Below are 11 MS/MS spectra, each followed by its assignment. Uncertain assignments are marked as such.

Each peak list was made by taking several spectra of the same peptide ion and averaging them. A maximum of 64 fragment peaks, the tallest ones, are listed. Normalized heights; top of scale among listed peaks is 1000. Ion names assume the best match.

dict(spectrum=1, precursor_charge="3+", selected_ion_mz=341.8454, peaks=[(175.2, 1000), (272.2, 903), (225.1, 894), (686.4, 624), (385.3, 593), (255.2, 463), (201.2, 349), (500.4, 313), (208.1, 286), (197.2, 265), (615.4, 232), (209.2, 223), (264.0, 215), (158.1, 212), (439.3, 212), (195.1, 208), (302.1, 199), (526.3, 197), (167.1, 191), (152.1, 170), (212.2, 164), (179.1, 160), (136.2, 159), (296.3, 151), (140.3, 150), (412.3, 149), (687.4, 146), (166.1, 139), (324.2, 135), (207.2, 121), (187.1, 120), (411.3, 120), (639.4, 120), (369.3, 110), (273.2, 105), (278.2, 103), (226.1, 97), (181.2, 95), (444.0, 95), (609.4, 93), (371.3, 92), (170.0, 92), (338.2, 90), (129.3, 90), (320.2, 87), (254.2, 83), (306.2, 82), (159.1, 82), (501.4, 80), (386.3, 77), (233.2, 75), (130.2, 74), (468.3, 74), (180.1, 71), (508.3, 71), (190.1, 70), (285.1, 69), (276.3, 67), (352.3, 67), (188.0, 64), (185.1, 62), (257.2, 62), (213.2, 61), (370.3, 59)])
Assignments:
175.2: y1
272.2: y2
385.3: y3
500.4: y4
615.4: y5
686.4: y6
412.3: y7^2
201.2: b2
338.2: b3
639.4: b6
255.2: y2-NH3
320.2: b6^2 or b3-H2O
386.3: y3+i
501.4: y4+i
687.4: y6+i
Leading candidate: ISHADDLPR (0.99)
PTMs: none
Calculated mass: 1022.5145 Da
Intensity explained: 43%

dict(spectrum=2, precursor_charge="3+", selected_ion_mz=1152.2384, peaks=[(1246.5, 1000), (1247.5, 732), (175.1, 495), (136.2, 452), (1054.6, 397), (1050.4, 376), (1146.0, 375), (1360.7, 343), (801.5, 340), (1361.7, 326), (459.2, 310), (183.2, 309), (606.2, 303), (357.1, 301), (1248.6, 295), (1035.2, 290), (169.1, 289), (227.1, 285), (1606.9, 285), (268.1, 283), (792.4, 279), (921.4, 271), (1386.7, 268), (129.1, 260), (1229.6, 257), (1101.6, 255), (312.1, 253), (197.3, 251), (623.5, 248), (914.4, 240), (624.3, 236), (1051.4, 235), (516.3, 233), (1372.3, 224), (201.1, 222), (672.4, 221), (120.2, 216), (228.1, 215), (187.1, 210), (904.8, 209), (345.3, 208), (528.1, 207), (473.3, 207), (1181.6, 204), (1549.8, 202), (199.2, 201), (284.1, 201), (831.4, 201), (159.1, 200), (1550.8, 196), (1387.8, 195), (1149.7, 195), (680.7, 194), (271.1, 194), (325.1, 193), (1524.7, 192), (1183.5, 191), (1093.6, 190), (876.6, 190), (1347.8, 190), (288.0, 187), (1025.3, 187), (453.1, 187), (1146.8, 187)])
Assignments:
175.1: y1
312.1: y2
459.2: y3
606.2: y4
792.4: y5
921.4: y6
1050.4: y7
1246.5: y9
1524.7: y11
876.6: y13^2
1035.2: y16^2
271.1: b3
914.4: b8
1386.7: b12
1549.8: b13
1606.9: b14
1229.6: y9-NH3
1093.6: b10-NH3
129.1: a2
136.2: imm Y
159.1: imm W
1051.4: y7+i
1247.5: y9+i
1387.8: b12+i
1550.8: b13+i
Leading candidate: GVNWTSIRPVYIYGPLNYN[Deamidated]PVEEWFFHR (0.80); GVNWTSIRPVYIYGPLN[Deamidated]YNPVEEWFFHR (0.20)

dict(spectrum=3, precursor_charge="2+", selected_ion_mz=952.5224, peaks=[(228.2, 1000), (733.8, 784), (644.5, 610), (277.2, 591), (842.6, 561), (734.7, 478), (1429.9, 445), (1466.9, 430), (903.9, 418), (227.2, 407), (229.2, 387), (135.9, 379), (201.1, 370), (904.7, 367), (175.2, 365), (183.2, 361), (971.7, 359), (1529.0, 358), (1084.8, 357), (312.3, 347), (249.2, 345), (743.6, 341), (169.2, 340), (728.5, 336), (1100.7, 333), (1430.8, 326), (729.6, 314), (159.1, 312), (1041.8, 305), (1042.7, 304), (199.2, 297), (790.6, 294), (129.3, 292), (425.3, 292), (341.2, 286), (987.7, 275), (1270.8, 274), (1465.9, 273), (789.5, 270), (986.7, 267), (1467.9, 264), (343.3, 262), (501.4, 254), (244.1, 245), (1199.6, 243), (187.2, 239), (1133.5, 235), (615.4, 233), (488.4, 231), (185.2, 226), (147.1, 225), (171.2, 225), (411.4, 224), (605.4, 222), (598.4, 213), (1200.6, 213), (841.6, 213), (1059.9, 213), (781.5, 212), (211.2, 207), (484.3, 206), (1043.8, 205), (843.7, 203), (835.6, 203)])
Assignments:
175.2: y1
488.4: y4
644.5: y6
743.6: y7
842.6: y8
971.7: y9
1084.8: y10
1429.9: y13
1529.0: y14
277.2: b2
249.2: a2
843.7: y8+i
1430.8: y13+i
Leading candidate: IYVVDDDLEVVGVVTLR (0.99)
PTMs: none
Calculated mass: 1903.0302 Da
Intensity explained: 24%

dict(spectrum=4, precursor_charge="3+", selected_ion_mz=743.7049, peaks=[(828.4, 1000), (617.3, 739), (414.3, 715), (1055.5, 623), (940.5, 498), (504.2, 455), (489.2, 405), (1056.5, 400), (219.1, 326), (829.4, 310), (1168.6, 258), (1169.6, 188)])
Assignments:
489.2: y4
617.3: y5
414.3: y7^2
940.5: y8
1055.5: y9
1168.6: y10
504.2: b5
1056.5: y9+i
1169.6: y10+i
Leading candidate: GLM[Oxidation]ADPQGQM[Oxidation]IDLPIQSNLR (0.90)
PTMs: oxidation on M3 and oxidation on M10
Calculated mass: 2228.0929 Da
Intensity explained: 72%

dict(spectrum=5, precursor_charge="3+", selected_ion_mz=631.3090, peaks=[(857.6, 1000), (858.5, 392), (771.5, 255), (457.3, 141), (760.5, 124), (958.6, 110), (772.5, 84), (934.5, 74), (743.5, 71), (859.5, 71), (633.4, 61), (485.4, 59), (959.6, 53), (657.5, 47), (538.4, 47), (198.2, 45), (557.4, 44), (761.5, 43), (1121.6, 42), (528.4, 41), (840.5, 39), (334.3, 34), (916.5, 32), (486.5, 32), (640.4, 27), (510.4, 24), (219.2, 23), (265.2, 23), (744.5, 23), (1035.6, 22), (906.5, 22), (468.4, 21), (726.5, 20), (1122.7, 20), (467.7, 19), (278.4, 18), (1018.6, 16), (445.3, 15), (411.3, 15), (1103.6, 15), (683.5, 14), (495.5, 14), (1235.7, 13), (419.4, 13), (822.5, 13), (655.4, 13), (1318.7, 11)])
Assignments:
485.4: y3
760.5: y5
857.6: y6
958.6: y7
1121.6: y8
1235.7: y9
457.3: b4
657.5: b6
771.5: b7
934.5: b8
1035.6: b9
743.5: y5-NH3
840.5: y6-NH3
538.4: b5-H2O
916.5: b8-H2O
528.4: a5
744.5: y5-NH3+i
761.5: y5+i
772.5: b7+i
858.5: y6+i
959.6: y7+i
1122.7: y8+i
Leading candidate: HTAFVTNYTPQFYFR (0.99)
PTMs: none
Calculated mass: 1890.9053 Da
Intensity explained: 81%

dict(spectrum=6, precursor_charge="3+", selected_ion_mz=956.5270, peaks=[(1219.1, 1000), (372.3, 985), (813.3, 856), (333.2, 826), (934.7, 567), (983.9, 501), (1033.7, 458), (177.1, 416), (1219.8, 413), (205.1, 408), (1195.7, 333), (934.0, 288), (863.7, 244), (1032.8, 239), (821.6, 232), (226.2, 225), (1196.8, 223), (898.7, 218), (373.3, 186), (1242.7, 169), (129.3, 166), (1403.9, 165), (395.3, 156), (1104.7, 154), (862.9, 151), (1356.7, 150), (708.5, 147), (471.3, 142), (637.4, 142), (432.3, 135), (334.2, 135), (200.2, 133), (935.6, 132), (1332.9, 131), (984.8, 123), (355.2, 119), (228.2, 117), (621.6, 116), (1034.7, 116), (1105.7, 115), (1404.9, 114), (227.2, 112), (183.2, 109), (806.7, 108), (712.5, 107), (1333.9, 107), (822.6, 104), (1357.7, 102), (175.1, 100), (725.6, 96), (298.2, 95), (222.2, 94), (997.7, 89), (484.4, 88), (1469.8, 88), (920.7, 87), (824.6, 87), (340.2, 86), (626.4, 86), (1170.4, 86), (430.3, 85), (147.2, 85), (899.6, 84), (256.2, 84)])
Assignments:
147.2: y1
372.3: y3
471.3: y4
712.5: y7
1195.7: y12
1332.9: y13
1403.9: y14
1170.4: y23^2
1219.1: y24^2
813.3: y24^3
205.1: b2
333.2: b3
432.3: b4
626.4: b6
355.2: y3-NH3
177.1: a2
373.3: y3+i
1196.8: y12+i
1333.9: y13+i
1404.9: y14+i
Leading candidate: GFQVPPAELEALLVAHPSIADAAVVPQK (0.90)
PTMs: none
Calculated mass: 2866.5593 Da
Intensity explained: 47%

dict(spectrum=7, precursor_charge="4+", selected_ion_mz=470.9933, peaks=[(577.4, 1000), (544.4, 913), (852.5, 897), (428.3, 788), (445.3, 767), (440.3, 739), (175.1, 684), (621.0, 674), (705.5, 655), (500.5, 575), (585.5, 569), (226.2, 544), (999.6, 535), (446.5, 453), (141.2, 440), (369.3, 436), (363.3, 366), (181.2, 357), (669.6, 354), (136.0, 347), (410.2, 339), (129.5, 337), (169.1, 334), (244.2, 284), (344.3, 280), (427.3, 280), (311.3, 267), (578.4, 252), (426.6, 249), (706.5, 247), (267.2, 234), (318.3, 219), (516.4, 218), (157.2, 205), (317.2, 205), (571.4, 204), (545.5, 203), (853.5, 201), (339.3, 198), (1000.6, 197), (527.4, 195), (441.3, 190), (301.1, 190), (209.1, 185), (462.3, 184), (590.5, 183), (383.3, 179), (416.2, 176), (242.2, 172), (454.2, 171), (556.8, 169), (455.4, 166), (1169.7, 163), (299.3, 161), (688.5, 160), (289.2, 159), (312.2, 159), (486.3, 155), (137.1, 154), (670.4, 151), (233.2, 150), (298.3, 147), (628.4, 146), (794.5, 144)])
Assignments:
175.1: y1
369.3: y3
440.3: y4
577.4: y5
289.2: y5^2
705.5: y6
852.5: y7
999.6: y8
500.5: y8^2
556.8: y9^2
1169.7: y10
585.5: y10^2
621.0: y11^2
669.6: y12^2
445.3: b4
544.4: b5
226.2: b2-NH3
428.3: b4-NH3
527.4: b5-NH3
516.4: a5
441.3: y4+i
545.5: b5+i
578.4: y5+i
706.5: y6+i
853.5: y7+i
1000.6: y8+i
Leading candidate: KNSN[Deamidated]VPAGLFFQHAGHR (0.55); KN[Deamidated]SNVPAGLFFQHAGHR (0.45)

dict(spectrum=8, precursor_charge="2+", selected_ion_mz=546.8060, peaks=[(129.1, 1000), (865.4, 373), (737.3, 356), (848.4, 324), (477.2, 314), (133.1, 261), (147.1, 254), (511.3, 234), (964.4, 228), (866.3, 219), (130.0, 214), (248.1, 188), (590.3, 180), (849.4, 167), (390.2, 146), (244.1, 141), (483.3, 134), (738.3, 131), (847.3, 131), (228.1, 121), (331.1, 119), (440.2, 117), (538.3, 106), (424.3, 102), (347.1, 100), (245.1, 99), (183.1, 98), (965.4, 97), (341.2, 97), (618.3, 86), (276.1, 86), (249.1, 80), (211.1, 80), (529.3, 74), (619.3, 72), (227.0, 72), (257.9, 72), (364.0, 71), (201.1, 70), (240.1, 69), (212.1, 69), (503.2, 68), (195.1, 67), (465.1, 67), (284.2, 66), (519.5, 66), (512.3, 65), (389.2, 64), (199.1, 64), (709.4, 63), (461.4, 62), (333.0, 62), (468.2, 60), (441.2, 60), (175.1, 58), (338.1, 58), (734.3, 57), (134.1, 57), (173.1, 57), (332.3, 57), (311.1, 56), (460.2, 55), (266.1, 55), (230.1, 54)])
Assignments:
147.1: y1
276.1: y2
333.0: y3
390.2: y4
477.2: y5
590.3: y6
737.3: y7
865.4: y8
964.4: y9
228.1: b2
503.2: b4
129.1: y1-H2O
460.2: y5-NH3
424.3: y8-H2O^2
211.1: b2-NH3
738.3: y7+i
866.3: y8+i
965.4: y9+i
Leading candidate: KVQFLSGGEK (0.99)
PTMs: none
Calculated mass: 1091.5975 Da
Intensity explained: 46%

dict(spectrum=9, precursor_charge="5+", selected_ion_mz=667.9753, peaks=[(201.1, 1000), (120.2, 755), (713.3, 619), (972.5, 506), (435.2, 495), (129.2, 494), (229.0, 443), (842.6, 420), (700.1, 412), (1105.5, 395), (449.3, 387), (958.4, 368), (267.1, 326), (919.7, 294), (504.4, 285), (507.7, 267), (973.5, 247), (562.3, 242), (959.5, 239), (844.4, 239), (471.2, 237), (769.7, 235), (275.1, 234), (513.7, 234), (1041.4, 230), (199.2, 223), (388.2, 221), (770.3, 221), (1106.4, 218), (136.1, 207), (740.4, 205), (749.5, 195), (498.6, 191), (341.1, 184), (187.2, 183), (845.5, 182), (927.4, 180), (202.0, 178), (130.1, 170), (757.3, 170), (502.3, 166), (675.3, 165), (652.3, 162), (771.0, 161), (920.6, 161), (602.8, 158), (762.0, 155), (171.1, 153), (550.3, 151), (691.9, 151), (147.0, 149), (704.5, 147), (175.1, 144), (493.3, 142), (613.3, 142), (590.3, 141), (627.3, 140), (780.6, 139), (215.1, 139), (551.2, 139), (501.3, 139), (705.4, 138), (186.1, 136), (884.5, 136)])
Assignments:
147.0: y1
449.3: y5
562.3: y6
675.3: y7
972.5: y10
700.1: y14^2
842.6: y17^2
507.7: b8^2
770.3: b13^2
884.5: b15^2
129.2: y1-H2O
186.1: y2-H2O
757.3: y8-NH3
749.5: y15^2 or b6
973.5: y10+i
Leading candidate: KPWAHEHKPLSN[Deamidated]LLDAVNAIKPTVLIGTSGK (0.70); KPWAHEHKPLSNLLDAVN[Deamidated]AIKPTVLIGTSGK (0.30)

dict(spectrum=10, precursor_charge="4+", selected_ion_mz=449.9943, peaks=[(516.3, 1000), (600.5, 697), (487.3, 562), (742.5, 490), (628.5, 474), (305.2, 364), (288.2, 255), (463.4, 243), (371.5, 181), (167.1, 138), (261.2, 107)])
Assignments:
628.5: b5
742.5: b6
371.5: b6^2
463.4: y8-NH3^2
Leading candidate: FRPNININPYHANVK (0.60)

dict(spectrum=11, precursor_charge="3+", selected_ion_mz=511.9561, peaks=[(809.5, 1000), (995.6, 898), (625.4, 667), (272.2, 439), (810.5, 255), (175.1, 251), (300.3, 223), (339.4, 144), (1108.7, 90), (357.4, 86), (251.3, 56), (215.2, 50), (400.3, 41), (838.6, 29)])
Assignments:
175.1: y1
625.4: y5
809.5: y7
995.6: y8
1108.7: y9
838.6: b8
400.3: y3-NH3
251.3: b3-NH3
810.5: y7+i
Leading candidate: GPLGTIWIAAHLER (0.90)
PTMs: none
Calculated mass: 1532.8463 Da
Intensity explained: 78%

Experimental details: The sample analysed here came from Zea mays. Fragmented by HCD. Fragments were measured at unit resolution, so match them within 0.5 m/z.